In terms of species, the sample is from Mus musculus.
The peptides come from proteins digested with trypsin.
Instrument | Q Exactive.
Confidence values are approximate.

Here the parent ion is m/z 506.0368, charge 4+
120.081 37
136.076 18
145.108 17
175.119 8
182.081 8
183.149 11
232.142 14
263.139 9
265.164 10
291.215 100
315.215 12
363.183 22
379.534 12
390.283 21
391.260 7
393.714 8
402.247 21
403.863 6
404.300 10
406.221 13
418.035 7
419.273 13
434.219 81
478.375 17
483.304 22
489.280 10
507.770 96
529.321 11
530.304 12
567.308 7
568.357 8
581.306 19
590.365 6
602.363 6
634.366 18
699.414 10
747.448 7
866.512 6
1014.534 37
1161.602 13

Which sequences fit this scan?
[iTRAQ4plex]-RLDQELDFILSQQK[iTRAQ4plex]
Probability: 0.99

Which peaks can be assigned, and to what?
291.215: y1
507.770: b7 2+
120.081: imm F
1014.534: b7
402.247: y2-NH3
581.306: b8 2+
634.366: y4
145.108: cleaved tag
1161.602: b8
419.273: y2
530.304: y3-NH3
529.321: b3
265.164: b3 2+
393.714: b5 2+
747.448: y5

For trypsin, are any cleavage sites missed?
1 skipped, after R1.

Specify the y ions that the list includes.
y1, y2, y4 and y5.